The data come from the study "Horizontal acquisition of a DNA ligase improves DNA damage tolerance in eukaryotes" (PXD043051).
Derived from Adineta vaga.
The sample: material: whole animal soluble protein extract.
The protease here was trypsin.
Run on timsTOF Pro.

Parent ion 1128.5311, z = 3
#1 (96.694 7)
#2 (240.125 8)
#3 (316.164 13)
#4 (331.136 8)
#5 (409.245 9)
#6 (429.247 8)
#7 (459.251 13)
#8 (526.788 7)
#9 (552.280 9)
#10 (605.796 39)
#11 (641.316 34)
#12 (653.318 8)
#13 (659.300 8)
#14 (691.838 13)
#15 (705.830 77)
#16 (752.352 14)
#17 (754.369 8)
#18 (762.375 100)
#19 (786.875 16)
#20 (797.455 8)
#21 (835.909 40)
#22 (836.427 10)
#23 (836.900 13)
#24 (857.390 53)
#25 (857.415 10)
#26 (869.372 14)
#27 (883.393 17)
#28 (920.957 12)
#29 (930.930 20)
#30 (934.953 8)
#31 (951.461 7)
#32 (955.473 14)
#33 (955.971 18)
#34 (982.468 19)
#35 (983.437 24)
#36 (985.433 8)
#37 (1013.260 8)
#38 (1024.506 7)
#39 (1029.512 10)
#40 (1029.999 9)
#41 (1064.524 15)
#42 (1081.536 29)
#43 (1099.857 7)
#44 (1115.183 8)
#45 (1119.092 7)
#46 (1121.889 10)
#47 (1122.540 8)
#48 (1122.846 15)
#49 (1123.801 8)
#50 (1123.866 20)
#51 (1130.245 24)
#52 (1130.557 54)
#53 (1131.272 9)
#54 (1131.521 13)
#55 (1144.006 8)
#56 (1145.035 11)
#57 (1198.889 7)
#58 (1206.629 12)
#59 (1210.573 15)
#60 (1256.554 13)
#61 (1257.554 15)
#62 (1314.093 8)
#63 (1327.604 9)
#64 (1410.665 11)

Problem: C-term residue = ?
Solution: That is lysine (K).

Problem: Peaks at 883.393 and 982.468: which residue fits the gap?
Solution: Gap 99.075: valine (V), residue mass 99.068.

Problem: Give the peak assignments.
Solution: y3 +YVK 409.245 | y5 +DE 653.318 | y6 +T 754.369 | y7 +D 869.372 | y8 +N 983.437 | y10 +C[+57.0215]L 1256.554 | y11 +A 1327.604 | y15^2+ 857.390 | y16^2+ +F 930.930 | b5 552.280 | b7 +AE 752.352 | b8 +M 883.393 | b9 +V 982.468 | b10 +V 1081.536 | b11 +E 1210.573 | b11^2+ 605.796 | b12^2+ +A 641.316 | b13 +E 1410.665 | b13^2+ 705.830 | b14^2+ +I 762.375 | b15^2+ +F 835.909 | b18^2+ +PAA 955.473 | b20^2+ +FA 1064.524 | p-18^3+ 1122.540 | p-17^3+ 1122.846 | int FPA 316.164 | int IFPA 429.247 | b18^2+ isotope 955.971 | y10 isotope 1257.554

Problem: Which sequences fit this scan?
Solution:
1. HSVDLAEMVVEAEIFPAAFAC[+57.0215]LNDTDEYVK: firm, 99%

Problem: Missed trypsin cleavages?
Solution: There are none.